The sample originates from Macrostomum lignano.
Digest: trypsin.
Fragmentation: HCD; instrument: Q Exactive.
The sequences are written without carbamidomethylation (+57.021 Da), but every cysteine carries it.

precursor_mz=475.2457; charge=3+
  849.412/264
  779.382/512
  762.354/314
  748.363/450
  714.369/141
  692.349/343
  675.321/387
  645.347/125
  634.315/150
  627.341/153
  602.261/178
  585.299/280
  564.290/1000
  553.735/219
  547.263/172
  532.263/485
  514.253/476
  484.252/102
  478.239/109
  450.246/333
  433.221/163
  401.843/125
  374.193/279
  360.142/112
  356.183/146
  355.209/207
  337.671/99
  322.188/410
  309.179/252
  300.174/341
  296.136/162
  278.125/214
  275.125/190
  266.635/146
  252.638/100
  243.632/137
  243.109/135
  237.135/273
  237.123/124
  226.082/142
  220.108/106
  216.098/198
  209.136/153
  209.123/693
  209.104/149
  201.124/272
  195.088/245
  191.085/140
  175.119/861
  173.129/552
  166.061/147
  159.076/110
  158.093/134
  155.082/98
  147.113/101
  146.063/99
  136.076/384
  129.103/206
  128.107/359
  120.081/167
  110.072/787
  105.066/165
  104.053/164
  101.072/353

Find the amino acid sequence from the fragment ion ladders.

Precursor: m/z 475.2457; charge: 3+; neutral mass: 1422.715 Da.

Reading from the C-terminal end, the y series starts at water plus a proton (19.018):
y1 175.119: +156.101 = R
y2 322.188: +147.069 = F
y3 450.246: +128.058 = Q
y4 564.290: +114.044 = N
y5 692.349: +128.059 = Q
y6 779.382: +87.033 = S
Whole peptide (MH+) minus the last y ion: 644.34 = a gap that this step does not resolve

b ladder, read from the N-terminal end, beginning with a proton (1.007):
b2 237.135: +236.128 = a gap, perhaps H + V
b3 374.193: +137.058 = H
b5 532.263: +158.070 = a gap, perhaps A + S, or G + T
b6 645.347: +113.084 = L/I

What the steps support is <236.128>H<158.070>LSQNQFR; they leave the rest open. L = Leu or Ile.

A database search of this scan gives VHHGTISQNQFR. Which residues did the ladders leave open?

- VH: calculated 236.127, observed 236.128
- GT: calculated 158.069, observed 158.070
The whole peptide comes to 1422.712 Da, against 1422.715 measured.

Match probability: 0.99
What each peak is:
y4	564.290
y1	175.119
immonium H	110.072
int(IS-CO)	173.129
y6	779.382
b5	532.263
b5-H2O	514.253
y2	322.188
y5-NH3	675.321
immonium Q	101.072
y5	692.349
y3	450.246
y6-NH3	762.354
y10-H2O^2	585.299
b3	374.193
b2	237.135
int(IS)	201.124
int(HG)	195.088
int(HGT-H2O)	278.125
int(SQ)	216.098
int(HH)	275.125
y4-NH3	547.263
immonium F	120.081
y3-NH3	433.221
int(HGT)	296.136
b6-H2O	627.341
b3-H2O	356.183
b5^2	266.635
b7-H2O	714.369
int(QN)	243.109
y1-NH3	158.093
b6	645.347
int(GT)	159.076